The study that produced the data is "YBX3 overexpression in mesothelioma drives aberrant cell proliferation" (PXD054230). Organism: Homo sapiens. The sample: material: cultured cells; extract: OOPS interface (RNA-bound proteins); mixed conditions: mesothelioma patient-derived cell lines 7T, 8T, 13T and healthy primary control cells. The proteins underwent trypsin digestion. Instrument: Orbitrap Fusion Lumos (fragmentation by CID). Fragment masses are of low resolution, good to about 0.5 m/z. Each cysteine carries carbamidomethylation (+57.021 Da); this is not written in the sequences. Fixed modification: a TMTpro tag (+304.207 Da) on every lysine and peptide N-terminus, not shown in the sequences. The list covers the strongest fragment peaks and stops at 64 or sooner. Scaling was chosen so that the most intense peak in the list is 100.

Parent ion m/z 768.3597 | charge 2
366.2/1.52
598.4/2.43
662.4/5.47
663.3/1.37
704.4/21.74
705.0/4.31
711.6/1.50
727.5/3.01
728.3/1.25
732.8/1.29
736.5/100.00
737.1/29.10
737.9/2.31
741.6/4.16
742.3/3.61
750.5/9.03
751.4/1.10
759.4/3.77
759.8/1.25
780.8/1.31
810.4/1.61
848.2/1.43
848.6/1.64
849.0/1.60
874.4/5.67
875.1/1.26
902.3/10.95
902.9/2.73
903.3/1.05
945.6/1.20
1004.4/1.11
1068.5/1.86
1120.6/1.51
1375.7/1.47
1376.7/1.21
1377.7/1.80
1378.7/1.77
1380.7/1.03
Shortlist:
  YGM[Oxidation]SDVM[Oxidation]PSGR | 90%
PTMs: oxidation on M3 and oxidation on M7
Theoretical neutral mass: 1534.7081 Da
Explained intensity: 7%
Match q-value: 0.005
Species: Homo sapiens
Observed mass: 1534.705 Da
Explained peaks: {"y6": 662.4, "y6 iso1": 663.3, "b4-NH3": 742.3, "b5": 874.4, "b7": 1120.6}